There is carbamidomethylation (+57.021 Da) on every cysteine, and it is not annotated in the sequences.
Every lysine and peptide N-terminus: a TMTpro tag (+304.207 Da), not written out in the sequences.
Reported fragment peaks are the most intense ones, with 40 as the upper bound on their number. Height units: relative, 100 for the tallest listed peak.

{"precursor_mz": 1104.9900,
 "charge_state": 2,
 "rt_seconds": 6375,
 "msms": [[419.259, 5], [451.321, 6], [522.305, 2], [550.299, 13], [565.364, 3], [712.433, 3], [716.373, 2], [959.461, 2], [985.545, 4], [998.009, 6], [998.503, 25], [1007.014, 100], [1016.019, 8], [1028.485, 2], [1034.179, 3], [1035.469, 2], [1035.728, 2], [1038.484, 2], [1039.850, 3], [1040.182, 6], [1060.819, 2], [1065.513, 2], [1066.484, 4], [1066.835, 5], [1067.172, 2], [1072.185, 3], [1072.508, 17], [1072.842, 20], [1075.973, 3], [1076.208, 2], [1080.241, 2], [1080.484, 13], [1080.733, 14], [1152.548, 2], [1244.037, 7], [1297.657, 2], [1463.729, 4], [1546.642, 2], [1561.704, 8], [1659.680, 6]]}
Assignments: 550.30 (b2), 1561.70 (y10-H3PO4), 451.32 (y1), 1659.68 (y10), 419.26 (b1), 985.55 (y5), 712.43 (y3), 565.36 (y2), 1152.55 (y6), 522.31 (a2), 716.37 (b4-H3PO4), 1546.64 (b10-H3PO4), 959.46 (b6-H3PO4), 1297.66 (y8-H3PO4)
Shortlist:
  NMPS(ph)NES(ph)CLFNK: 0.99
Modified residues: phosphorylation on S4 and phosphorylation on S7 | Formula: C75[13C]14H145N19[15N]4O33P2S2 | Monoisotopic mass: 2207.9643 Da | Mass error: +0.5 ppm | Bond coverage: 7 of 11 | Organism: Plasmodium falciparum | Observed mass: 2207.965 Da | Residues the ladder does not order: P3-E6, C8-L9

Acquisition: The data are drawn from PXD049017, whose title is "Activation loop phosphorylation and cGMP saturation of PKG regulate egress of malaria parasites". Taxonomy: Plasmodium falciparum 3D7. Sample details: strain: 3D7; material: schizonts; treatment: compound 2 for 2 h then washout for 15 min; extract: phosphopeptides (SMOAC TiO2 and Fe-NTA), high pH reversed-phase fraction; tmt mix: PKG-GFP control, pkg T695A and pkg T695E lines (rapamycin treated), 3 biological x 2 technical replicates; fraction: 4. Proteolysis was carried out with trypsin. The instrument in this experiment was Orbitrap Eclipse; ions were fragmented by CID.